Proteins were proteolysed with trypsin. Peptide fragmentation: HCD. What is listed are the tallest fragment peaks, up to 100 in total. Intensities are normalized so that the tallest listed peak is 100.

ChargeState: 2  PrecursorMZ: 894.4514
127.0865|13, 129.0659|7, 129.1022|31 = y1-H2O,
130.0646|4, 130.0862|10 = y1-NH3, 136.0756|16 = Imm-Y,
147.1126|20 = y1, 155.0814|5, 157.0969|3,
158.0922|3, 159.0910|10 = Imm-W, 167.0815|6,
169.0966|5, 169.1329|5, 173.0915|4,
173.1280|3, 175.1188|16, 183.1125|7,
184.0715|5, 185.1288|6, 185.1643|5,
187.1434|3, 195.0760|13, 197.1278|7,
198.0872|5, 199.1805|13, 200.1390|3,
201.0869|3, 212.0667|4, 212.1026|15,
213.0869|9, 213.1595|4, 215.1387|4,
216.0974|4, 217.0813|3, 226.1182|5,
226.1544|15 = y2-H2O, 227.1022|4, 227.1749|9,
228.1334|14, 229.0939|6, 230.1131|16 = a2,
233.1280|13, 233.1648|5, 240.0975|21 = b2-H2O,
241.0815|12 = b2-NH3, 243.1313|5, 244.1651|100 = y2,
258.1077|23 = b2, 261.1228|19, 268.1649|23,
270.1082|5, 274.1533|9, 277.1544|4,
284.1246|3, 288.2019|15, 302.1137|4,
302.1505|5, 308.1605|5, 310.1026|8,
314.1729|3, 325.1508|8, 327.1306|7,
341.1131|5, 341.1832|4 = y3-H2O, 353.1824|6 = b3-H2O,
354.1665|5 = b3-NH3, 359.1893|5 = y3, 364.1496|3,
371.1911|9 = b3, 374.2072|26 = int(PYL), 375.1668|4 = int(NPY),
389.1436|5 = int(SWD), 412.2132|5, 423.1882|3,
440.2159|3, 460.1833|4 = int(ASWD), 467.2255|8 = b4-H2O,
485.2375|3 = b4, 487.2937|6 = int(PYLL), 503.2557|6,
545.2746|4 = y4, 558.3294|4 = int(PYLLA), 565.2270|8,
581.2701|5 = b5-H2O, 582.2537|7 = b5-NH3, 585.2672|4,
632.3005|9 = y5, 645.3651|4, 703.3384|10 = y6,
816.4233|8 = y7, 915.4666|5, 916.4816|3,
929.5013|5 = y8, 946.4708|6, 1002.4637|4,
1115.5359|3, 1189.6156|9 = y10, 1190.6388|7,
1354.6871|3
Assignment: QELNNPYLLASWDPK
Posterior probability: 0.99
Could also be: none in contention
Modified residues: none
Formula: C82H122N20O25
Calculated monoisotopic mass: 1786.8890 Da
Precursor mass error: -0.4 ppm
Bonds covered: 12 of 14
Observed mass: 1786.888 Da